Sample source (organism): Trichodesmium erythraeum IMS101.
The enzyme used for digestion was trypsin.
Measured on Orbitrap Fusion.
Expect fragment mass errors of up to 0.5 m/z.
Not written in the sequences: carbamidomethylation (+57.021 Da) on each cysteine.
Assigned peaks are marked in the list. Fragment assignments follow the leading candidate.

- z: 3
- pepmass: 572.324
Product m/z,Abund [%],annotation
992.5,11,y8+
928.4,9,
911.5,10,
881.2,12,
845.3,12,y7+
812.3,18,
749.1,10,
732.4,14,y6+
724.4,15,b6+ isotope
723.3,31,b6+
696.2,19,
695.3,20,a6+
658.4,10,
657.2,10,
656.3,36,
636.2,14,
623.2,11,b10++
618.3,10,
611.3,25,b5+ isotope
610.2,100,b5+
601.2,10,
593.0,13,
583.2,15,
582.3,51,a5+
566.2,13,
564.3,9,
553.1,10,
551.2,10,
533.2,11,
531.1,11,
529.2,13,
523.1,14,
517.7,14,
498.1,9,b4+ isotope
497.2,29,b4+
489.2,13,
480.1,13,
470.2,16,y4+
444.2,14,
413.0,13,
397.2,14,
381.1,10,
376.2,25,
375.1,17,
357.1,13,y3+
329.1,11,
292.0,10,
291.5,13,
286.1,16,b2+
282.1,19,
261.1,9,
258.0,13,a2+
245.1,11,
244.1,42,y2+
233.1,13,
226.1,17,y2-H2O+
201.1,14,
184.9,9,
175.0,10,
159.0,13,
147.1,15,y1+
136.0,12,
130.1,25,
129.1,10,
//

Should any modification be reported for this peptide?
Yes. Modification list: oxidation on M7.

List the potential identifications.
#1 ERPNLIM(ox)LDFLLPK | 0.98

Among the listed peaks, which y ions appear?
y1, y2, y3, y4, y6, y7 and y8.

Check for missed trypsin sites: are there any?
No, none.